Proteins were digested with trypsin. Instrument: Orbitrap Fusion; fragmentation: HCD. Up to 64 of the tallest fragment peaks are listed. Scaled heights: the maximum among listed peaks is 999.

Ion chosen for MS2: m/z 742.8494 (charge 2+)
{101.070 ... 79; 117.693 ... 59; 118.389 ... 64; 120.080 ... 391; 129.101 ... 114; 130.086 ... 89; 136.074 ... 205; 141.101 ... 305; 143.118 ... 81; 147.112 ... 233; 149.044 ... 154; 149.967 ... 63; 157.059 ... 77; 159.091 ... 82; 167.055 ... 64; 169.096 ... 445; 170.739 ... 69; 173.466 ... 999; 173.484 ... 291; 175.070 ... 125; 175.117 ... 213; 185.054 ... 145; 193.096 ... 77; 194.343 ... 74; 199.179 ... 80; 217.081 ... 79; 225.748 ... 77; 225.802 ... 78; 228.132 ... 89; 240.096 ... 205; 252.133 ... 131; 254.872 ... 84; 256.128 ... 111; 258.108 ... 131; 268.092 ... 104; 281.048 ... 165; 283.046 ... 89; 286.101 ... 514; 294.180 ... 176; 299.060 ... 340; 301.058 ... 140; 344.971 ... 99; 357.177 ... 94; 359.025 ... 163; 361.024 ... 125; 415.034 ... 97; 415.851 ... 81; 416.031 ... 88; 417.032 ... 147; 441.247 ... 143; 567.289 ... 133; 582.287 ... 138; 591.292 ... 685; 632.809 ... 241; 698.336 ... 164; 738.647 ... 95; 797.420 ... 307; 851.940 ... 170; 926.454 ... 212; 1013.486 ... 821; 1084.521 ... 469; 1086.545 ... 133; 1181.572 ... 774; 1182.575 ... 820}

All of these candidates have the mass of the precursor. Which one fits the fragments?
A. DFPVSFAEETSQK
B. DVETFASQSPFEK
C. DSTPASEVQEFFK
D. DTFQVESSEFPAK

Which one? C, DSTPASEVQEFFK.

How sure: high
Interpreted peaks:
147.112: y1
294.180: y2
441.247: y3
698.336: y5
797.420: y6
926.454: y7
1013.486: y8
1084.521: y9
1181.572: y10
591.292: y10²⁺
129.101: y1-H2O
130.086: y1-NH3
582.287: y10-H2O²⁺
632.809: y11-H2O²⁺
185.054: b2-H2O
286.101: b3-H2O
175.070: a2
141.101: int(PA-CO)
169.096: int(PA)
217.081: int(SE)
228.132: int(VQ)
240.096: int(QE-H2O)
256.128: int(PAS)
258.108: int(QE)
101.070: imm. Q
120.080: imm. F
1182.575: y10+i